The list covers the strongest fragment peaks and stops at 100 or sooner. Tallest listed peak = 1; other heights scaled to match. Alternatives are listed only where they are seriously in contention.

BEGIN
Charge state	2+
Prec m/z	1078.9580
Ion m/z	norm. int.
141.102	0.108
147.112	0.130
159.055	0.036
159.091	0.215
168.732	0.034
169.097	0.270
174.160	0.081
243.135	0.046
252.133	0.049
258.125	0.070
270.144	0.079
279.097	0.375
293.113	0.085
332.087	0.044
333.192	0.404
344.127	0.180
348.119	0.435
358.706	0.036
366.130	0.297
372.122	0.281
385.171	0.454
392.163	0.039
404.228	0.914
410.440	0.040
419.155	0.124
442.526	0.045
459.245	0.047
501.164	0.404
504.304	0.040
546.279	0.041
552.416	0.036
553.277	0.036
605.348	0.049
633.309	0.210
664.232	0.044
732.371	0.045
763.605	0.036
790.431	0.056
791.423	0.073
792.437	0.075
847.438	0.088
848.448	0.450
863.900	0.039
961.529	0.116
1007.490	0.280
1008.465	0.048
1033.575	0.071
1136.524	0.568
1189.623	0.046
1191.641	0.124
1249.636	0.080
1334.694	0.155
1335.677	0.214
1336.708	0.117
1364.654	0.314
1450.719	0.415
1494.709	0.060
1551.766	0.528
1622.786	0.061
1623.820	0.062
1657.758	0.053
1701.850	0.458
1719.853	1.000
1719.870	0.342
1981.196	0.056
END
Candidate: C(+39.99)DIEYEDIESSTVSSHFR
Assignment confidence: 70%
Lower-ranked matches: another sequence or form (prob. 30%)
Labelled peaks: a3 (344.127) | b3 (372.122) | y3 (459.245) | b4 (501.164) | y4 (546.279) | y5 (633.309) | b5 (664.232) | y6 (732.371) | y9 (1007.490) | y10 (1136.524) | y11 (1249.636) | y12 (1364.654)

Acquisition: The sample material stems from Caenorhabditis elegans. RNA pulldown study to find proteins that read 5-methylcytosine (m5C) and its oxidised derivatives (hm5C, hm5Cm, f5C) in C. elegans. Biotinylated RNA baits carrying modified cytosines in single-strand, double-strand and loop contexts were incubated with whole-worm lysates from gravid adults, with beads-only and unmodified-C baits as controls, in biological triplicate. The sample: material: whole worm lysate, RNA bait pulldown; time: gravid adult; medium: NGM plates with E. coli HB101. Cleaved with trypsin. Instrument used: Q Exactive. These are deconvoluted peaks, so an ion of higher charge, the precursor included, can appear at its 1+ m/z.